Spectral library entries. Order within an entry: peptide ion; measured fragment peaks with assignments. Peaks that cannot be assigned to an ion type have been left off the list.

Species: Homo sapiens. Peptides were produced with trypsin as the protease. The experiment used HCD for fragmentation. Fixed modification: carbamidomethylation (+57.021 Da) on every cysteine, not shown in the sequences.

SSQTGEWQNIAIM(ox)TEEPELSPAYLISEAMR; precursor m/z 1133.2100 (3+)
169.0997 (33) "internal PA", 199.1105 (76) "internal EP-CO", 227.1060 (243) "internal EP", 231.1010 (63) "internal TE", 259.0963 (42) "internal EE", 332.1673 (43) "internal AIM(ox)"
340.1918 (147) "internal PEL", 360.1448 (95) "internal TEE", 377.2015 (58) "y3+", 404.1834 (44) "b4+", 427.2256 (152) "internal PELS", 445.2517 (35) "internal IAIM(ox)"
506.2481 (34) "y4+", 572.2405 (99) "b6-H2O+", 575.8086 (72) "y10++", 590.2522 (96) "b6+", 593.2802 (225) "y5+", 706.3657 (165) "y6+"
779.9150 (35) "y14-H2O++", 788.9170 (335) "y14++", 819.4518 (149) "y7+", 982.5194 (128) "y8+", 1053.5596 (56) "y9+", 1131.5166 (49) "b10+"
1150.6091 (999) "y10+", 1237.6440 (590) "y11+", 1350.7329 (155) "y12+", 1396.1941 (54) "y24-NH3++", 1462.6887 (35) "b13+", 1479.7659 (46) "y13+"
1576.8300 (581) "y14+", 1705.8608 (59) "y15+"
Confidence in the match: confident, 99%

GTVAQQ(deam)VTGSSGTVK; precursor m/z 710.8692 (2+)
129.1019 (48) "y1-H2O+", 130.0863 (27) "y1-NH3+", 141.0654 (28) "b2-H2O+", 147.1127 (105) "y1+", 159.0762 (59) "b2+", 171.1128 (53) "internal VA"
200.1027 (183) "internal AQ", 201.1233 (25) "internal TV", 230.1135 (27) "internal QQ(deam)-CO", 240.1340 (697) "b3-H2O+", 246.1816 (56) "y2+", 258.1089 (65) "internal QQ(deam)"
258.1447 (270) "b3+", 299.1720 (87) "internal VAQ", 301.1870 (75) "a4+", 311.1714 (65) "b4-H2O+", 329.1447 (88) "internal AQQ(deam)", 329.1819 (248) "b4+"
347.2294 (26) "y3+", 357.1755 (27) "internal QQ(deam)V", 404.2478 (93) "y4+", 428.2151 (65) "internal VAQQ(deam)", 439.2286 (74) "b5-H2O+", 440.2134 (78) "b5-NH3+"
457.2407 (53) "b5+", 491.2820 (155) "y5+", 537.7759 (119) "y11-H2O++", 568.2731 (83) "b6-H2O+", 578.3126 (135) "y6+", 586.2846 (86) "b6+"
635.3344 (497) "y7+", 667.3422 (49) "b7-H2O+", 718.3724 (63) "y8-H2O+", 736.3822 (999) "y8+", 817.4363 (54) "y9-H2O+", 835.4506 (717) "y9+"
946.4807 (141) "y10-H2O+", 964.4941 (863) "y10+", 1074.5480 (75) "y11-H2O+", 1075.5291 (230) "y11-NH3+", 1092.5504 (456) "y11+", 1146.5654 (60) "y12-NH3+"
1163.5887 (377) "y12+"
Confidence in the match: confident, 99%

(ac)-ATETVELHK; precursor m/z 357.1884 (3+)
110.0718 (694) "imm H", 114.0554 (698) "b1+", 129.1026 (609) "y1-H2O+", 130.0864 (417) "y1-NH3+", 147.1130 (741) "y1+", 187.1081 (317) "a2+"
215.1023 (204) "b2+", 254.6477 (97) "y4-H2O++", 266.1628 (702) "y2-H2O+", 284.1722 (801) "y2+", 326.1354 (383) "b3-H2O+", 344.1446 (514) "b3+"
351.1857 (108) "precursor-H2O+++", 354.7046 (302) "y6-H2O++", 362.1828 (333) "internal ELH-H2O", 379.2464 (105) "y3-H2O+", 380.1942 (425) "internal ELH", 397.2562 (893) "y3+"
469.7517 (353) "y8-H2O++", 526.2991 (999) "y4+", 625.3660 (224) "y5+", 708.4055 (169) "y6-H2O+", 726.4127 (251) "y6+"
Confidence in the match: confident, 99%

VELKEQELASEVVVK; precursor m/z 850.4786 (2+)
101.0712 (128) "imm Q", 102.0552 (50) "imm E", 129.1021 (999) "y1-H2O+", 130.0861 (146) "y1-NH3+", 147.1123 (345) "y1+", 201.1228 (125) "a2+"
229.1176 (636) "b2+", 242.1857 (340) "internal LK", 246.1805 (418) "y2+", 342.2019 (119) "b3+", 345.2487 (160) "y3+", 444.3169 (147) "y4+"
581.3326 (82) "b5-H2O+", 599.3404 (181) "b5+", 619.8124 (153) "b11-H2O++", 628.8181 (110) "b11++", 660.3900 (153) "y6+", 679.8756 (278) "y12++"
727.3919 (114) "b6+", 731.4283 (171) "y7+", 736.4221 (387) "y13++", 841.9618 (53) "precursor-NH3++", 844.5079 (129) "y8+", 856.4300 (97) "b7+"
969.5251 (51) "b8+", 973.5671 (176) "y9+", 1084.5790 (55) "y10-NH3+", 1101.6104 (230) "y10+", 1230.6560 (398) "y11+", 1256.6183 (125) "b11+"
1355.6918 (50) "b12+", 1358.7407 (44) "y12+"
Confidence in the match: confident, 99%